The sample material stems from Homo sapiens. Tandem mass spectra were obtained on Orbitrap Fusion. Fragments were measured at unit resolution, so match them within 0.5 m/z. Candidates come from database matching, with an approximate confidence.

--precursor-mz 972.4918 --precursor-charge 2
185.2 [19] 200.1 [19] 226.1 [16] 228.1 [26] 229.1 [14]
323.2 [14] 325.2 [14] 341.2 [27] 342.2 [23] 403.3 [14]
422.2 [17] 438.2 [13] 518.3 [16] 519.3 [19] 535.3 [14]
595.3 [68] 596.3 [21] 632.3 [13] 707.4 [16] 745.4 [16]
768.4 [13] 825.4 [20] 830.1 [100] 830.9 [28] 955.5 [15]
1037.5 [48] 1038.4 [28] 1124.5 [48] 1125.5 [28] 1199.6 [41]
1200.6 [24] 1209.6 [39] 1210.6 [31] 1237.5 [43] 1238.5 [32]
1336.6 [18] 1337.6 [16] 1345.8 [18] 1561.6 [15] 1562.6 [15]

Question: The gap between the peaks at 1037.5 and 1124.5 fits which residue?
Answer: It works out to 87.0, which fits serine (S) (residue mass 87.0).

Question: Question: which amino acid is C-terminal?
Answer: It is arginine (R).

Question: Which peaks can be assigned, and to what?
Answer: 830.1 y15++, 595.3 y5, 1124.5 y10, 1037.5 y9, 1237.5 y11, 1238.5 y11 isotope, 1125.5 y10 isotope, 1038.4 y9 isotope, 596.3 y5 isotope, 825.4 y7, 185.2 y1, 519.3 y9++, 1336.6 y12, 707.4 b7, 1337.6 y12 isotope, 1562.6 y14 isotope, 1561.6 y14

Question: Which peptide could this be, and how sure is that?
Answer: GIDPPQVLSPDMVPPSER[+10.0083], 0.99

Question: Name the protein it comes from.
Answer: Epidermal growth factor receptor substrate 15-like 1 (EPS15L1, Q9UBC2), residues 347 to 364.

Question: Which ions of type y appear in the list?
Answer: y1, y5, y7, y9, y10, y11, y12, y14 and y15.

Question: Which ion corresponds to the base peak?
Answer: The peak at m/z 830.1 belongs to y15++, i.e. the last 15 residues (PPQVLSPDMVPPSER), charge 2+.